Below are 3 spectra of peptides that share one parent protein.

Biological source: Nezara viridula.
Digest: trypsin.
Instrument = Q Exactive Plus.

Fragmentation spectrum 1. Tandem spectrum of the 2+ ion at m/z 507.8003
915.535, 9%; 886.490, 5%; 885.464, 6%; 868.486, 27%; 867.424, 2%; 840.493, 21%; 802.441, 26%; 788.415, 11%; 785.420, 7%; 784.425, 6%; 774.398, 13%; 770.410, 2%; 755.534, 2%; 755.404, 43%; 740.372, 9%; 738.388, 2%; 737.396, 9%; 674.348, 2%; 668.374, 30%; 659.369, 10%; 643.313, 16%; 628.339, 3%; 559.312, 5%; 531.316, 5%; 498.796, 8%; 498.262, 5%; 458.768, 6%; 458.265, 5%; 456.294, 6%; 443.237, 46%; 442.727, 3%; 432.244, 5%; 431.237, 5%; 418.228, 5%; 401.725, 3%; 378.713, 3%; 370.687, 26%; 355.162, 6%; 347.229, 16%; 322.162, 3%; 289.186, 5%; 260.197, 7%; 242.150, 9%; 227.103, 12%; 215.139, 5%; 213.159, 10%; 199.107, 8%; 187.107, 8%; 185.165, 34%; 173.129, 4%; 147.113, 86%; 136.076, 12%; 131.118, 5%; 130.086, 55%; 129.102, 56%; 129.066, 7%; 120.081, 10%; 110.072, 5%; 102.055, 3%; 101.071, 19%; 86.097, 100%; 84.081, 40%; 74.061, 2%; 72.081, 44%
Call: VLSRPDSIK [secure, 99%]
Peak assignments: 86.097 -> imm L/I; 147.113 -> y1+; 129.102 -> y1-H2O+; 130.086 -> y1-NH3+; 72.081 -> imm V; 755.404 -> b7+; 84.081 -> imm K-NH3; 185.165 -> a2+; 668.374 -> b6+; 868.486 -> b8+; 802.441 -> y7+; 840.493 -> a8+; 347.229 -> y3+; 213.159 -> b2+; 737.396 -> b7-H2O+; 915.535 -> y8+; 498.796 -> parent-H2O++; 260.197 -> y2+; 785.420 -> y7-NH3+; 784.425 -> y7-H2O+; 456.294 -> b4+; 559.312 -> y5+; 458.265 -> y8++; 401.725 -> y7++
Likely co-fragmented peptide: GAPEQIEAAK (2+, m/z 507.27): 129.066 -> b2+; 289.186 -> y3+; 355.162 -> b4+; 418.228 -> y4+; 531.316 -> y5+; 659.369 -> y6+; 788.415 -> y7+; 867.424 -> b9+; 885.464 -> y8+

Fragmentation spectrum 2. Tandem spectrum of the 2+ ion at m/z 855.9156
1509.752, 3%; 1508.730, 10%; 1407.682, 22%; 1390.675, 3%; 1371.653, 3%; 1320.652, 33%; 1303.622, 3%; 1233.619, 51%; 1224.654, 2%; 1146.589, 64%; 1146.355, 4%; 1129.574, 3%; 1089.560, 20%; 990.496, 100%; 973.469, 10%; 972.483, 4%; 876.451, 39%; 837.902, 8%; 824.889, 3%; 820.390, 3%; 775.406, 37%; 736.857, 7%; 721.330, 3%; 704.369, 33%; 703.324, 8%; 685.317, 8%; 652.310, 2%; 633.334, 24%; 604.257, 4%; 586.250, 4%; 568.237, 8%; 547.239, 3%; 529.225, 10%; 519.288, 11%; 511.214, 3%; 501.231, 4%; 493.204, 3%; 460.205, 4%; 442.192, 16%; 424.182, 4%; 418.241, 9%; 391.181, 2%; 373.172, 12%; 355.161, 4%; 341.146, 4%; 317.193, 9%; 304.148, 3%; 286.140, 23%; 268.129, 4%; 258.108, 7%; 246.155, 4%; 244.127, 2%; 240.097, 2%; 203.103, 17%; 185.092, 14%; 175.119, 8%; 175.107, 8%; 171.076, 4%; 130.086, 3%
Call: TTTSSSGVNTAANTTAAR [secure, 99%]
Peak assignments: 990.496 -> y10+; 1146.589 -> y12+; 1233.619 -> y13+; 876.451 -> y9+; 775.406 -> y8+; 704.369 -> y7+; 1320.652 -> y14+; 633.334 -> y6+; 286.140 -> b3-H2O+; 1407.682 -> y15+; 1089.560 -> y11+; 203.103 -> b2+; 185.092 -> b2-H2O+; 373.172 -> b4-H2O+; 519.288 -> y5+; 973.469 -> y10-NH3+; 1508.730 -> y16+; 418.241 -> y4+; 317.193 -> y3+; 175.107 -> a2+; 703.324 -> b8-H2O+; 175.119 -> y1+; 604.257 -> b7-H2O+; 972.483 -> y10-H2O+; 246.155 -> y2+; 460.205 -> b5-H2O+; 721.330 -> b8+; 1303.622 -> y14-NH3+; 547.239 -> b6-H2O+; 304.148 -> b3+; 652.310 -> y14-NH3++; 391.181 -> b4+

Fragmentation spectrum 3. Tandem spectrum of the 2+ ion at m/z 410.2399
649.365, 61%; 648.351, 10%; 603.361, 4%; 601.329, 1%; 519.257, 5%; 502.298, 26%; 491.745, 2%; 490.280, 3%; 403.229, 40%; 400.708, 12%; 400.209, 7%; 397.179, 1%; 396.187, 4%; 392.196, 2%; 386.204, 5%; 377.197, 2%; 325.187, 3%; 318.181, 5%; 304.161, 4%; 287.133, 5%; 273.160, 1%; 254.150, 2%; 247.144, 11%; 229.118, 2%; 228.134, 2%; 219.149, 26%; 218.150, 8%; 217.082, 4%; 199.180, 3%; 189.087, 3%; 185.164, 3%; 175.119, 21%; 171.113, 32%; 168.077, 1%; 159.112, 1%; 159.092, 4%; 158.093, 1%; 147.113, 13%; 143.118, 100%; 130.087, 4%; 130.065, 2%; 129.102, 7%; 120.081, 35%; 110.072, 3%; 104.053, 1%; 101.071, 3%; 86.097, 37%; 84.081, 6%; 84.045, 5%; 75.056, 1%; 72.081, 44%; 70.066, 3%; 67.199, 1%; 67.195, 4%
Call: AVFVVER [secure, 99%]
Peak assignments: 143.118 -> a2+; 649.365 -> y5+; 72.081 -> imm V; 403.229 -> y3+; 120.081 -> imm F; 171.113 -> b2+; 502.298 -> y4+; 219.149 -> int VF-CO; 175.119 -> y1+; 247.144 -> int VF; 318.181 -> b3+; 287.133 -> y2-NH3+; 84.045 -> imm E-H2O; 386.204 -> y3-NH3+; 304.161 -> y2+; 325.187 -> y5++; 229.118 -> int VE; 158.093 -> y1-NH3+

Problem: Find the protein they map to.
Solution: Prohibitin (NEZAVI_LOCUS15161, A0A9P0HR37).

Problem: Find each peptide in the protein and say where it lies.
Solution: VLSRPDSIK (108-116), AVFVVER (210-216), TTTSSSGVNTAANTTAAR (313-330).

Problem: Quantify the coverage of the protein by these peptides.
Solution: 34 of 338 residues, which is 10%.